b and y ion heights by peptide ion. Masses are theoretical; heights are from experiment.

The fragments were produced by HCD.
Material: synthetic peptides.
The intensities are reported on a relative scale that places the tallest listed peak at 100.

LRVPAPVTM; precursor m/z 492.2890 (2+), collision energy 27
150.058 (rel. 29) <y1>
251.106 (rel. 72) <y2>
269.179 (rel. 1) <b5(2+)>
270.192 (rel. 1) <b2>
317.705 (rel. 27) <b6(2+)>
350.174 (rel. 1) <y3>
367.240 (rel. 9) <b7(2+)>
369.261 (rel. 3) <b3>
417.763 (rel. 20) <b8(2+)>
447.227 (rel. 7) <y4>
466.314 (rel. 1) <b4>
537.351 (rel. 50) <b5>
615.317 (rel. 1) <y6>
634.404 (rel. 1) <b6>
714.385 (rel. 1) <y7>
733.472 (rel. 100) <b7>
834.520 (rel. 27) <b8>

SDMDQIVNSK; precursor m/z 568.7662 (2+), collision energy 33
147.113 (rel. 15) <y1>
203.066 (rel. 71) <b2>
234.145 (rel. 45) <y2>
334.107 (rel. 11) <b3>
344.703 (rel. 2) <y6(2+)>
348.188 (rel. 96) <y3>
402.217 (rel. 5) <y7(2+)>
447.256 (rel. 99) <y4>
449.134 (rel. 19) <b4>
467.737 (rel. 8) <y8(2+)>
560.340 (rel. 69) <y5>
577.192 (rel. 14) <b5>
688.399 (rel. 47) <y6>
690.276 (rel. 8) <b6>
789.345 (rel. 2) <b7>
803.426 (rel. 100) <y7>
934.466 (rel. 44) <y8>
1049.493 (rel. 4) <y9>

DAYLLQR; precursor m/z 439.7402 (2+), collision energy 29
175.119 (rel. 18) <y1>
187.071 (rel. 22) <b2>
265.176 (rel. 1) <y4(2+)>
303.178 (rel. 18) <y2>
346.708 (rel. 2) <y5(2+)>
350.135 (rel. 21) <b3>
416.262 (rel. 93) <y3>
463.219 (rel. 1) <b4>
529.346 (rel. 100) <y4>
692.409 (rel. 76) <y5>
763.446 (rel. 1) <y6>